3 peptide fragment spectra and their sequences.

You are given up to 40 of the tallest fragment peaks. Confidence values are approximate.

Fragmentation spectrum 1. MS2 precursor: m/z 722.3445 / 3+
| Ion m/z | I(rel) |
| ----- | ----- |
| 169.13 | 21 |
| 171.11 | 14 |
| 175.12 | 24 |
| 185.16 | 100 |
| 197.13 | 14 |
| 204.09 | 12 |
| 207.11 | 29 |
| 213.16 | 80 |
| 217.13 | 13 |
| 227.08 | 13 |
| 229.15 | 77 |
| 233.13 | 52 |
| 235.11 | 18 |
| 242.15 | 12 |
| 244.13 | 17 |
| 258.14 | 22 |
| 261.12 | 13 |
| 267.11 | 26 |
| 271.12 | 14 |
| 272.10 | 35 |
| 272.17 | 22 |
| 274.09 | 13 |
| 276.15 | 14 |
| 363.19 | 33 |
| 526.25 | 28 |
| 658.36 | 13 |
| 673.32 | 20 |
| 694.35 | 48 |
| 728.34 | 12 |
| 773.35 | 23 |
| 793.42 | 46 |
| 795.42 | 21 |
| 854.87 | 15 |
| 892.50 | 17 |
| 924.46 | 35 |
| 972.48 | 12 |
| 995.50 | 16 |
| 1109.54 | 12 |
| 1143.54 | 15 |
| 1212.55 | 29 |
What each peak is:
- a2, 185.16
- b2, 213.16
- y2-H2O, 258.14
- y2, 276.15
- y3, 363.19
- y4, 526.25
- y5, 673.32
- y14 2+, 773.35
- y15 2+, 854.87
- y8, 972.48
- y10, 1143.54
Candidate: VLFPYGGC[+57.0215]QGNGNKFYSEK - 0.99
Calculated monoisotopic mass: 2164.0048 Da
Organism: Homo sapiens

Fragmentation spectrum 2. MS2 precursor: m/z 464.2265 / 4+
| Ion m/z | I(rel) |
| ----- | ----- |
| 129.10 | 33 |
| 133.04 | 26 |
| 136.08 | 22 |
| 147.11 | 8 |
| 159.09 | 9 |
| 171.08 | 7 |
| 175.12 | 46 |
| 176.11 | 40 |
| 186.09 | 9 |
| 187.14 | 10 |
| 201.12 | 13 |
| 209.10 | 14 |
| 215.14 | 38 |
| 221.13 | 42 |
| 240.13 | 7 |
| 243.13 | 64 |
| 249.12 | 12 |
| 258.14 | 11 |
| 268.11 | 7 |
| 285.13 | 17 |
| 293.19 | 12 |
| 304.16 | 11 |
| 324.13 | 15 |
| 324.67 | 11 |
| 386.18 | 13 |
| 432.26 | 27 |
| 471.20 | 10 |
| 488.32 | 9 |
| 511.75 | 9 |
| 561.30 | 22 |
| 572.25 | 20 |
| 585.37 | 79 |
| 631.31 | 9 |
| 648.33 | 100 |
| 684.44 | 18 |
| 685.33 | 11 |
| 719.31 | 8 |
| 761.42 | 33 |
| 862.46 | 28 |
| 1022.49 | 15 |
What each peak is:
- immonium C(cam), 133.04
- y1, 175.12
- int TL-CO, 187.14
- int LS, 201.12
- int HA, 209.10
- int TL, 215.14
- a2, 221.13
- int EK-H2O, 240.13
- b2, 249.12
- int EK, 258.14
- int FH, 285.13
- y2, 304.16
- int HAD, 324.13
- y5 2+, 324.67
- int TFH, 386.18
- y3, 432.26
- int FHAD, 471.20
- y8 2+, 511.75
- y4, 561.30
- y5-NH3, 631.31
- y5, 648.33
- b6, 719.31
- y6, 761.42
- y7, 862.46
- y8, 1022.49
Candidate: FTFHADIC[+57.0215]TLSEKER - 0.99
Calculated monoisotopic mass: 1852.8778 Da
Organism: Homo sapiens

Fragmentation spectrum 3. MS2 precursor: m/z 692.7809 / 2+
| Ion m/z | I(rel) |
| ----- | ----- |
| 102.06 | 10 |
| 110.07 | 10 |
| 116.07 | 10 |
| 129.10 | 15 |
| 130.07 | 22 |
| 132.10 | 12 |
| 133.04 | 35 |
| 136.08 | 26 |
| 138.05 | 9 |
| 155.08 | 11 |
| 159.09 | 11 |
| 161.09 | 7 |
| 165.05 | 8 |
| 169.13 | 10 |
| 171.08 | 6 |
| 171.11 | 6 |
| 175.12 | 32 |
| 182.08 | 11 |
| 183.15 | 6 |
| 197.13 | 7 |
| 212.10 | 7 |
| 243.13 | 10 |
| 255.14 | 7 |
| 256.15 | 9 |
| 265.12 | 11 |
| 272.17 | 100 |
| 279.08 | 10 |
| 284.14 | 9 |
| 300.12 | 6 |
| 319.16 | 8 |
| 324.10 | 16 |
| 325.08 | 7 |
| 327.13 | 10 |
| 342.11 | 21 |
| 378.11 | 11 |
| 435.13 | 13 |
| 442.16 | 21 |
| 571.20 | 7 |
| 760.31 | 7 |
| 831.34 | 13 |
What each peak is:
- immonium C(cam), 133.04
- immonium Y, 136.08
- immonium W, 159.09
- y1, 182.08
- b2, 212.10
- y2-H2O, 324.10
- b3, 327.13
- y2, 342.11
- b8, 760.31
Candidate: NPDSSTTGPWC[+57.0215]Y - 0.90
Calculated monoisotopic mass: 1383.5401 Da
Organism: Homo sapiens

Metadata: Sample: Homo sapiens. Formulations dissolved in 50 mM TEAB, reduced with DTT, alkylated with iodoacetamide, trypsin-digested overnight; LC-MS/MS on a Q Exactive. The proteins had been digested by trypsin. Spectra were recorded on Q Exactive using HCD fragmentation.